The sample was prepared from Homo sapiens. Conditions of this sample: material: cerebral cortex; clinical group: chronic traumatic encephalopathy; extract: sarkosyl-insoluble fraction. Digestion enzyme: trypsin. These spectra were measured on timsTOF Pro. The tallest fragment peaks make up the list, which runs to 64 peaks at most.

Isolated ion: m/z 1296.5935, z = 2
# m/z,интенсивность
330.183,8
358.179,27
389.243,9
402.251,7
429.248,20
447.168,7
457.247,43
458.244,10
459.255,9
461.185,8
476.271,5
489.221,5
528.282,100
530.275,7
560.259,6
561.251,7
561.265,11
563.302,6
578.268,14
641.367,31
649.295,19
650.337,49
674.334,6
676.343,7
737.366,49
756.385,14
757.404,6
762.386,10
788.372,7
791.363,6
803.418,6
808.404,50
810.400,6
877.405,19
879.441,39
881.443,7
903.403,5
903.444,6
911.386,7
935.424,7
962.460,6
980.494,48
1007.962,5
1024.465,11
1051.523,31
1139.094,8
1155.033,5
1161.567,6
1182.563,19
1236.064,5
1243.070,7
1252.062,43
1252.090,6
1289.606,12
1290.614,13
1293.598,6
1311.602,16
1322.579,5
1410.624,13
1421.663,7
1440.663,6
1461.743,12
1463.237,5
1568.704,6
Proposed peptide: (+27.99)-LC(+71.04)YVALDFEQEMATAASSSSLEK (prob. 0.80)
Measured neutral mass: 2591.172 Da
Annotation: y3+ = 389.24, b3-H2O+ = 461.19, y4+ = 476.27, b4-H2O+ = 560.26, y5+ = 563.30, b4+ = 578.27, b5+ = 649.30, y6+ = 650.34, y7+ = 737.37, b6+ = 762.39, y8-NH3+ = 791.36, y8+ = 808.40, b7+ = 877.41, y9+ = 879.44, y10-H2O+ = 962.46, y10+ = 980.49, y19++ = 1007.96, b8+ = 1024.47, y11+ = 1051.52, y12+ = 1182.56, y13-H2O+ = 1293.60, y13+ = 1311.60, b11+ = 1410.62, y14-H2O+ = 1421.66, y15+ = 1568.70